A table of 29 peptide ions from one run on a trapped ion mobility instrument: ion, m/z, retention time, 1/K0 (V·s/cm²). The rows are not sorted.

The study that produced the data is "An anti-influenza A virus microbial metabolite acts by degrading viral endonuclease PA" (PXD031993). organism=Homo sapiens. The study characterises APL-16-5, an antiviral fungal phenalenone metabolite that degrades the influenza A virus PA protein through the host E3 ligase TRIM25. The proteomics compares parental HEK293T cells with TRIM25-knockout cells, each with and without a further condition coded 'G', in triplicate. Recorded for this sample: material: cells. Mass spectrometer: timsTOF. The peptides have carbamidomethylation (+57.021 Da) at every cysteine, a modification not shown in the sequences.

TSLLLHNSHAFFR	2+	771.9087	37.6	1.082
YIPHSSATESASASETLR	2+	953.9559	18.7	1.137
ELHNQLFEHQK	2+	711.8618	13.9	1.004
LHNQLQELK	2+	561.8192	14.3	0.927
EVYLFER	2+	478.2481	42.1	0.839
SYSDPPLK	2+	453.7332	15.9	0.818
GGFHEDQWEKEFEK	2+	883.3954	35.5	1.086
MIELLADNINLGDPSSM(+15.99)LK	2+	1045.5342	75.6	1.196
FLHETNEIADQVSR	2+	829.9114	28.8	1.065
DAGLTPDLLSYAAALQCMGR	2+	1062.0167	87.1	1.212
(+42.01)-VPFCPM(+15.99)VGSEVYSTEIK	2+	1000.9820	63.2	1.238
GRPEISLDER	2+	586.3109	19.0	0.919
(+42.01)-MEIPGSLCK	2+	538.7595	55.6	0.900
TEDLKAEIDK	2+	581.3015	15.8	0.908
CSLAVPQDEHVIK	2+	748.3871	28.4	1.034
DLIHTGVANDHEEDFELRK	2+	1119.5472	35.6	1.313
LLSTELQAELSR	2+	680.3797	51.3	0.994
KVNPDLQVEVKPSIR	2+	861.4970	28.9	1.114
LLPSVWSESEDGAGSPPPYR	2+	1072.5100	56.5	1.222
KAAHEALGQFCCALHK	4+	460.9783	20.9	0.810
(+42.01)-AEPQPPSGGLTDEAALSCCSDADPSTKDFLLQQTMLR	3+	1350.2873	76.8	1.265
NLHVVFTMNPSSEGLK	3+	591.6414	50.3	0.838
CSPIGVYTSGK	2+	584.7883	25.3	0.902
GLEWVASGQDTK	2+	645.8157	34.9	0.960
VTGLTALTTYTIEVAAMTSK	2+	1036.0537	85.8	1.262
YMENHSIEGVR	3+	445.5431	14.8	0.784
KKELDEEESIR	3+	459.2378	8.1	0.780
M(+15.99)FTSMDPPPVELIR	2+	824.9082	63.1	1.073
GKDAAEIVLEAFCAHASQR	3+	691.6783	64.1	0.962